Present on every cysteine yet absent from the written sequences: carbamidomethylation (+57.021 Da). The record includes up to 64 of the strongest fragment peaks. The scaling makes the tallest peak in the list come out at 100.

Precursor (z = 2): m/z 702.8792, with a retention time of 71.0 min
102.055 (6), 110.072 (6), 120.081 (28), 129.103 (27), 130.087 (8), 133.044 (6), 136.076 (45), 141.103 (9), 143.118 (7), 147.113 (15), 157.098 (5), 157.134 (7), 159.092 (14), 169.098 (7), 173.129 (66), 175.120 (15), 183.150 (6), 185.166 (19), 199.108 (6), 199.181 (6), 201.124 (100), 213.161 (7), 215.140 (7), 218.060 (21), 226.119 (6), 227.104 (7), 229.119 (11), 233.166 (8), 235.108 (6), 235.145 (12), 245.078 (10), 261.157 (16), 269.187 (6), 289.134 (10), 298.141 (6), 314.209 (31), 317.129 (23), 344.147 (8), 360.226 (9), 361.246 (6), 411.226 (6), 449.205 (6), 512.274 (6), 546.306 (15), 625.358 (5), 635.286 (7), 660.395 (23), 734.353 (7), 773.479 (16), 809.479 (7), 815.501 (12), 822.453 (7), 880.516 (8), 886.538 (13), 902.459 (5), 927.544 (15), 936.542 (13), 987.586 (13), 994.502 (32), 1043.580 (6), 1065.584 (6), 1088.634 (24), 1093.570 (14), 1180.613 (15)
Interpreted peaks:
  175.120 y1 +R
  815.501 y7
  886.538 y8 +A
  987.586 y9 +T
  1088.634 y10 +T
  218.060 b2 +CG
  317.129 b3 +V
  133.044 a1
  289.134 a3
  102.055 immonium E
Candidate sequences:
  CGVTTALTEILAR (very high, 99%)
Mods: only the fixed ones; Chemical formula: C59H105N17O20S; Calculated mass: 1403.7443 Da; Order not shown by the fragments: C1-G2, L7-A12

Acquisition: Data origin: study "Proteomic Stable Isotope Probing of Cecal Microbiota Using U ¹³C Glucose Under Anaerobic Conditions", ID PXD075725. Proteomic stable isotope probing was used to identify active members of mouse cecal microbiota that assimilate carbon from glucose. Cecal microbiota were incubated anaerobically in deoxygenated M9 medium with 100% U-13C glucose, and proteins were analysed by metaproteomics to measure 13C incorporation. Conditions of this sample: organism: mouse cecal microbiota; treatment: 100% U-13C glucose labelling; medium: deoxygenated M9 medium with 0.3 g/L sodium thioglycolate; setting: anaerobic incubation. Digestion enzyme: trypsin. The mass spectrometer used was Orbitrap Fusion Lumos, with HCD as the fragmentation method.